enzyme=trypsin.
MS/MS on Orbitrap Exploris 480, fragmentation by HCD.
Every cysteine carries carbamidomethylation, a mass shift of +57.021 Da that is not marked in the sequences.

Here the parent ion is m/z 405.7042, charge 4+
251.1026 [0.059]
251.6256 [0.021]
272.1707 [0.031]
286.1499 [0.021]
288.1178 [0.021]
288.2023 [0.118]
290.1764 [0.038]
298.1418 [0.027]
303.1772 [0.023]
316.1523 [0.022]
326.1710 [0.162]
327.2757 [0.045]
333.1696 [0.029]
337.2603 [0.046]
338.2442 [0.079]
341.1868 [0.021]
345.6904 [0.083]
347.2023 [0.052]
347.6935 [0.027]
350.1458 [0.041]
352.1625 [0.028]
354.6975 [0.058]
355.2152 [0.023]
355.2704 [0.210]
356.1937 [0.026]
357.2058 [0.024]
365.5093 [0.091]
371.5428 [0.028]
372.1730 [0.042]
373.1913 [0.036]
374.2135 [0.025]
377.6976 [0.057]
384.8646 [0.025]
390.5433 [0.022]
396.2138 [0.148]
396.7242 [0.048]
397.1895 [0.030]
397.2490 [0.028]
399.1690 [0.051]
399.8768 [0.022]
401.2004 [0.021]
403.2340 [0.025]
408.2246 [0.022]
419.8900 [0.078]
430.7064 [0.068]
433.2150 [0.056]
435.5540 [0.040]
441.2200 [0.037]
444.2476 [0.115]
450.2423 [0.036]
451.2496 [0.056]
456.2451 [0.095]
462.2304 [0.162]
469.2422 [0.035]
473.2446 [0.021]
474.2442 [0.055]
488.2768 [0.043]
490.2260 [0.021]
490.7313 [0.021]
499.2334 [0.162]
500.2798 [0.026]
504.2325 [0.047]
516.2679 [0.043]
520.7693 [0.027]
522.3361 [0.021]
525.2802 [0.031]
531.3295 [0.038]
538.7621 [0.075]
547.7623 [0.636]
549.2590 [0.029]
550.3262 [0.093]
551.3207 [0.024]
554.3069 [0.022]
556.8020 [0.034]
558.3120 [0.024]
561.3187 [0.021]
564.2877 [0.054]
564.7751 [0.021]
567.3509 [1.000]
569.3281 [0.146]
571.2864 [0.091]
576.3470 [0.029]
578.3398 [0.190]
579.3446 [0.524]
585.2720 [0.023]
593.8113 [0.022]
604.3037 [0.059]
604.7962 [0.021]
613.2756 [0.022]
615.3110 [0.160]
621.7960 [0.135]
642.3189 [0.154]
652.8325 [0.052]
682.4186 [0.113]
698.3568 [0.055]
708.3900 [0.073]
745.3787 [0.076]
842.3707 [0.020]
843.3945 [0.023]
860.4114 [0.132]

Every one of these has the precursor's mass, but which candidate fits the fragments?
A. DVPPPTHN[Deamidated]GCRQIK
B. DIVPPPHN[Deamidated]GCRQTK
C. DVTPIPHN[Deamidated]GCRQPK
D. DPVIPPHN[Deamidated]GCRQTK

Answer C: DVTPIPHN[Deamidated]GCRQPK. Count the b and y ions that match: 1 for A, 0 for B, 12 for C and 0 for D.

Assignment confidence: 99%
Fragment assignments: 745.3787 [y6], 373.1913 [y6^2], 860.4114 [y7], 430.7064 [y7^2], 499.2334 [y8^2], 547.7623 [y9^2], 365.5093 [y9^3], 604.3037 [y10^2], 652.8325 [y11^2], 435.5540 [y11^3], 469.2422 [y12^3], 316.1523 [b3], 843.3945 [y7-NH3], 490.7313 [y8-NH3^2], 298.1418 [b3-H2O], 401.2004 [precursor-H2O^4]